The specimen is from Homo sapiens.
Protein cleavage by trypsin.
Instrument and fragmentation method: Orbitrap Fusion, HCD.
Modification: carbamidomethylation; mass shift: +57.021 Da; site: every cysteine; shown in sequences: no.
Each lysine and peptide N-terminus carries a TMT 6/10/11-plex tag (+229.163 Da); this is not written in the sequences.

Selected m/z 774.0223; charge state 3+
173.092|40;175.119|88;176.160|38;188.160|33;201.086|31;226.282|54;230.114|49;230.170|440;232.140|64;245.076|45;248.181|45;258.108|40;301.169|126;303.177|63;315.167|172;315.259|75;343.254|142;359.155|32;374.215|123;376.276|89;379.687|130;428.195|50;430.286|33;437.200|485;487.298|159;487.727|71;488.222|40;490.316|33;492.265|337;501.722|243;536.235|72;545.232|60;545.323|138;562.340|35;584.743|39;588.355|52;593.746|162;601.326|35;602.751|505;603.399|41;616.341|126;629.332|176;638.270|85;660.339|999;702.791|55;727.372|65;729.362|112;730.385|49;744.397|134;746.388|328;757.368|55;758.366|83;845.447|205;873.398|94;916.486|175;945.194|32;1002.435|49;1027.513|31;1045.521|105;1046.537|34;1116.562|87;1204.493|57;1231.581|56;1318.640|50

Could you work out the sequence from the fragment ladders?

The precursor is at m/z 774.0223, its charge is 3+, and its neutral mass is 2319.045 Da.

The y ions, taken from the C-terminus, build up from water plus a proton (19.018):
y1 175.119: +156.101 = R
y2 232.140: +57.021 = G
y3 303.177: +71.037 = A
y4 374.215: +71.038 = A
y5 487.298: +113.083 = L/I
y6 616.341: +129.043 = E
y7 744.397: +128.056 = Q
y8 845.447: +101.050 = T
y9 916.486: +71.039 = A
y10 1045.521: +129.035 = E
y11 1116.562: +71.041 = A
y12 1231.581: +115.019 = D
Between the last y ion and the whole peptide (MH+): 1088.47 = unidentified residues

b ions read from the N-terminal end; the starting point is a proton (1.007):
b2 492.265: +491.258 = possibly D + F, or M + M, after taking off the terminal +229.16 (order not shown)
b4 758.366: +266.101 = possibly E + H (order not shown)
b5 873.398: +115.032 = D
b6 1002.435: +129.037 = E
b8 1204.493: +202.058 = possibly A + M, or D + S (order not shown)

From b 1002.435, y 1231.581 and the neutral mass: 87.04 = S

Together the steps give (491.258 Da)(266.101 Da)DESDAEATQELAAGR, with each open stretch written as its mass. Leu and Ile weigh the same, so both are written L.

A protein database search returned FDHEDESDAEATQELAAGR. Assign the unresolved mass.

The gap of 491.258 is (tmt)-FD, calculated 491.258.
The gap of 266.101 is HE, calculated 266.102.
The peptide's calculated mass is 2319.045 Da.

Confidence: 99%
Ions assigned:
175.119 → y1
232.140 → y2
303.177 → y3
374.215 → y4
487.298 → y5
616.341 → y6
744.397 → y7
845.447 → y8
916.486 → y9
1045.521 → y10
1116.562 → y11
1231.581 → y12
492.265 → b2
315.167 → b3++
758.366 → b4
379.687 → b4++
873.398 → b5
437.200 → b5++
1002.435 → b6
501.722 → b6++
545.232 → b7++
1204.493 → b8
602.751 → b8++
638.270 → b9++
702.791 → b10++
727.372 → y7-NH3
1027.513 → y10-H2O
428.195 → b5-H2O++
536.235 → b7-H2O++
593.746 → b8-H2O++
601.326 → a3
173.092 → internal AT
201.086 → internal AE
230.114 → internal TQ
245.076 → internal ED
258.108 → internal QE
359.155 → internal TQE
230.170 → intact tag